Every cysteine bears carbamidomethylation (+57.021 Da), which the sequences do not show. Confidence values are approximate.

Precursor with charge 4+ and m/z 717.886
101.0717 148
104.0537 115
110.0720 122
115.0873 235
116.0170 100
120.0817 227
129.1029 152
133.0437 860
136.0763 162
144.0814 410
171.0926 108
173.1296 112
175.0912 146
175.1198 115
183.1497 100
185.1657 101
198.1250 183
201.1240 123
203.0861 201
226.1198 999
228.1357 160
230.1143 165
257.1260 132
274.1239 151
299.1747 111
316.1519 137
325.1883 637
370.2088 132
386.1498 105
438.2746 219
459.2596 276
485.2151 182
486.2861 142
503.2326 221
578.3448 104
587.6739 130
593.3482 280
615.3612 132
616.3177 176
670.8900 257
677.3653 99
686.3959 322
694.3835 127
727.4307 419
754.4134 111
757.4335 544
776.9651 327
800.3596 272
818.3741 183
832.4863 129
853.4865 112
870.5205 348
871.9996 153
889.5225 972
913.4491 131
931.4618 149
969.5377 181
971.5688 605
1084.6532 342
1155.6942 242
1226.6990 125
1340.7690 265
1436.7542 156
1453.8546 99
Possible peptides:
1) MAATQIDSLCPQVINAALTLAARPQSK, 99%
Elemental formula: C122H210N36O39S2 | Matched intensity: 83% | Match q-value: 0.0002
Peak assignments: 101.0717 imm Q; 104.0537 imm M; 129.1029 y1-H2O+; 133.0437 imm C(cam); 173.1296 SL-CO internal; 175.0912 a2+; 198.1250 PQ-CO internal; 201.1240 SL internal; 203.0861 b2+; 226.1198 PQ internal; 228.1357 QV internal; 230.1143 TQ internal; 257.1260 NAA internal; 274.1239 b3+; 299.1747 y5-H2O++; 316.1519 IDS internal; 325.1883 PQV internal; 370.2088 INAA internal; 386.1498 CPQ internal; 438.2746 PQVI internal; 459.2596 y4+; 485.2151 b5-H2O+; 486.2861 y9++; 503.2326 b5+; 578.3448 y11++; 593.3482 y17+++; 615.3612 y5+; 616.3177 b6+; 670.8900 y13++; 686.3959 y6+; 727.4307 y14++; 757.4335 y7+; 776.9651 y15++; 800.3596 b8-H2O+; 818.3741 b8+; 832.4863 y16-NH3++; 853.4865 y8-NH3+; 870.5205 y8+; 889.5225 y17++; 913.4491 b9-H2O+; 931.4618 b9+; 969.5377 y18++; 971.5688 y9+; 1084.6532 y10+; 1155.6942 y11+; 1340.7690 y13+; 1453.8546 y14+

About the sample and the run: Species in the dataset: Mus musculus and Rattus norvegicus. Cleaved with trypsin. These are HCD spectra.